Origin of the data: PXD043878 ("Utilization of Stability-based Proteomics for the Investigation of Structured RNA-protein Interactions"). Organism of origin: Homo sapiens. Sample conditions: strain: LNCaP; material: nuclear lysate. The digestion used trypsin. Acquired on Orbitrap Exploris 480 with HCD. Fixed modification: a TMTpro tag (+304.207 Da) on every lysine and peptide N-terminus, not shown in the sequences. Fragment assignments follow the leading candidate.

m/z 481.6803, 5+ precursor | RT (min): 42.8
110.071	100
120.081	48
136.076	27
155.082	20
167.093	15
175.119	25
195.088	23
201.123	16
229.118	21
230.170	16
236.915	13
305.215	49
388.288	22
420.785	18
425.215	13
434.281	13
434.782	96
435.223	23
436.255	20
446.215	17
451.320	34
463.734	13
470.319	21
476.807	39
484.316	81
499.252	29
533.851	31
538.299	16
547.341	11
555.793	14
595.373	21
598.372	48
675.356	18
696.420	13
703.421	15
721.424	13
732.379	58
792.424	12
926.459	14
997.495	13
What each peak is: 175.12 [y_1 +R], 425.22 [y_3 +YS], 538.30 [y_4 +L], 675.36 [y_5 +H], 732.38 [y_6 +G], 435.22 [y_7++ +H], 926.46 [y_8 +G], 463.73 [y_8++], 997.50 [y_9 +A], 499.25 [y_9++], 555.79 [y_10++ +L], 436.26 [b_1 +M], 434.78 [b_2++ +K], 484.32 [b_3++ +V], 533.85 [b_4++ +V], 598.37 [b_5++ +E], 167.09 [GH-CO internal], 195.09 [GH internal], 201.12 [VE-CO internal], 229.12 [VE internal], 110.07 [immonium H], 136.08 [immonium Y], 305.22 [intact tag]
Top hit: MKVVEVLAGHGHLYSR
Estimated probability: 99%
Precursor error: -2.3 ppm
Share of listed intensity explained: 69%
Backbone bonds with an ion: 14 of 15
Measured neutral mass: 2403.365 Da
Order not fixed by the main ion series: Y14-S15